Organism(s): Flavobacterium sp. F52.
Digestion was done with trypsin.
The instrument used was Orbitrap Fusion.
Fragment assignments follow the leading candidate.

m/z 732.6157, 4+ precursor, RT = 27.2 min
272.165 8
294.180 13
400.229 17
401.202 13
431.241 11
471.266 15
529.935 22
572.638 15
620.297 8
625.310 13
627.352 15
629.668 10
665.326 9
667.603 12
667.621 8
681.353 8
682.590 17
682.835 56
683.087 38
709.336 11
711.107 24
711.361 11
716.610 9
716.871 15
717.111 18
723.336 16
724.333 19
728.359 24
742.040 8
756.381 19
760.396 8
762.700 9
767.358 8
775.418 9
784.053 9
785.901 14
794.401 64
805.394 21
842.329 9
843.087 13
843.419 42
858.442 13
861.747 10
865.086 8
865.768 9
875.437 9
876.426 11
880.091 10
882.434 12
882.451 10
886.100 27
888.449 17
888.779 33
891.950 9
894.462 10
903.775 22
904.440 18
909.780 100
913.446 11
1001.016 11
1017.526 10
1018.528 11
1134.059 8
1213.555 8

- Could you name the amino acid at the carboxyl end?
  K, that is, lysine.

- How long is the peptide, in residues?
  It has 26 residues.

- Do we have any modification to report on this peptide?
  The answer is yes: oxidation on M6.

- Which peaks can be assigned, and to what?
  - 272.165: b3
- 294.180: y2
- 401.202: b4
- 431.241: y3
- 529.935: y14^3+
- 572.638: y15^3+
- 627.352: y5-H2O
- 681.353: y12^2+
- 682.590: y24^4+
- 716.610: prec-CH4SO^4+
- 728.359: prec-NH3^4+
- 756.381: y20^3+
- 760.396: y6
- 785.901: y14-NH3^2+
- 794.401: y14^2+
- 805.394: y21^3+
- 843.087: y22^3+
- 858.442: y15^2+
- 875.437: y7
- 882.434: b16-NH3^2+
- 886.100: y23^3+
- 909.780: y24^3+
- 1001.016: y18^2+
- 1134.059: y20^2+

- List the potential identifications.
  1. SLAELM[Oxidation]HEDVAKPEITGSKDDLTHFK (confidence 99%)